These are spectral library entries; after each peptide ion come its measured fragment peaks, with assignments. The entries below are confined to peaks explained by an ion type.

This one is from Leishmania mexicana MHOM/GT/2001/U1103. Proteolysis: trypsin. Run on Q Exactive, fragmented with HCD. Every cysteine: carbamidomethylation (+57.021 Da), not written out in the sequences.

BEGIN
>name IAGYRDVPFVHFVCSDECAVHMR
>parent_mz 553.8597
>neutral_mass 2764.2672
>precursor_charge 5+
185.128  8.5 = b2
292.130  5.9 = int. AGY
306.160  43.0 = y2
363.097  9.0 = int. CSD
384.200  6.7 = int. FVH
426.191  19.7 = y3-NH3
443.219  100.0 = y3
492.136  5.5 = int. CSDE
542.287  62.1 = y4
613.324  54.4 = y5
676.342  4.7 = b6
727.390  5.9 = int. PFVHFV
756.322  7.4 = y6-NH3
773.356  49.8 = y6
902.397  30.5 = y7
1104.456  20.2 = y9
1264.487  18.2 = y10
END
Certainty: very high